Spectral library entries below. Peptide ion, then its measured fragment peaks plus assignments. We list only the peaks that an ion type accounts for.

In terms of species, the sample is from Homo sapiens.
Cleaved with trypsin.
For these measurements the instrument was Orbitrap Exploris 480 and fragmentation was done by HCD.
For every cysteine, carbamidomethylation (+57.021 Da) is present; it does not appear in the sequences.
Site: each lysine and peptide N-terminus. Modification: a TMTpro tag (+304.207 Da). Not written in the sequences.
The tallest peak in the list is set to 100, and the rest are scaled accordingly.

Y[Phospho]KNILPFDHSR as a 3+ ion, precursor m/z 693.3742
110.071 Th, 19 <H immonium>;
136.076 Th, 12 <Y immonium>;
175.119 Th, 33 <y1>;
305.215 Th, 12 <tag ion>;
381.200 Th, 9 <y3-H2O>;
382.184 Th, 10 <y3-NH3>;
399.210 Th, 100 <y3>;
547.799 Th, 21 <b3^2>;
604.341 Th, 27 <b4^2>;
660.716 Th, 25 <prec-H3PO4^3>;
660.883 Th, 33 <b5^2>;
687.371 Th, 17 <prec-H2O^3>;
741.333 Th, 10 <y6-NH3>;
758.359 Th, 75 <y6>;
840.457 Th, 23 <b8^2>;
871.443 Th, 26 <y7>;
984.529 Th, 11 <y8>
How sure: near certain